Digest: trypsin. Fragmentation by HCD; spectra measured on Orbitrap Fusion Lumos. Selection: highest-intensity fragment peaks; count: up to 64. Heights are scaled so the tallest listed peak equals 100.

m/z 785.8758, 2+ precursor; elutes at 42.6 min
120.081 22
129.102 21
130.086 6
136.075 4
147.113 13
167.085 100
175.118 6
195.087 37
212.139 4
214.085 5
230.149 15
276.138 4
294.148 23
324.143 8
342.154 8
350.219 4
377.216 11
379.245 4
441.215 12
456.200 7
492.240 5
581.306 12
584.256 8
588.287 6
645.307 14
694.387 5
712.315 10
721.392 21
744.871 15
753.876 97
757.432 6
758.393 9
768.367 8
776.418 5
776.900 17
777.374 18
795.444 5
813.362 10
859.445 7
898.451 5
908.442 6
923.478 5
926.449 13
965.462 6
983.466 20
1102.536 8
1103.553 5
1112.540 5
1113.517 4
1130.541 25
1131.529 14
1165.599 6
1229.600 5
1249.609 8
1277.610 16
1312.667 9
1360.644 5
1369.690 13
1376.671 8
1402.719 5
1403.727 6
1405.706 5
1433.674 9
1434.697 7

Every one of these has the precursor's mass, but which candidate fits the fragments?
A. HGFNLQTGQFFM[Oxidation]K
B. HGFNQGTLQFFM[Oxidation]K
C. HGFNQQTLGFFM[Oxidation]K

Chosen: C (HGFNQQTLGFFM[Oxidation]K). Series b and y, matched ions: 14 for A, 15 for B and 21 for C.

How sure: firm, 99%
Marked peaks:
120.081  F immonium
129.102  y1-H2O
130.086  y1-NH3
147.113  y1
195.087  b2
230.149  y2-CH4SO
276.138  y2-H2O
294.148  y2
324.143  b3-H2O
342.154  b3
377.216  y3-CH4SO
441.215  y3
456.200  b4
492.240  b9 2+
581.306  y5-CH4SO
584.256  b5
588.287  y4
645.307  y5
712.315  b6
753.876  precursor-CH4SO 2+
758.393  y6
777.374  precursor-NH3 2+
795.444  y7-CH4SO
813.362  b7
859.445  y7
898.451  a8
908.442  b8-H2O
926.449  b8
965.462  b9-H2O
983.466  b9
1112.540  b10-H2O
1113.517  b10-NH3
1130.541  b10
1165.599  y10-CH4SO
1229.600  y10
1249.609  a11
1277.610  b11
1312.667  y11-CH4SO
1360.644  b12-CH4SO
1369.690  y12-CH4SO
1376.671  y11
1433.674  y12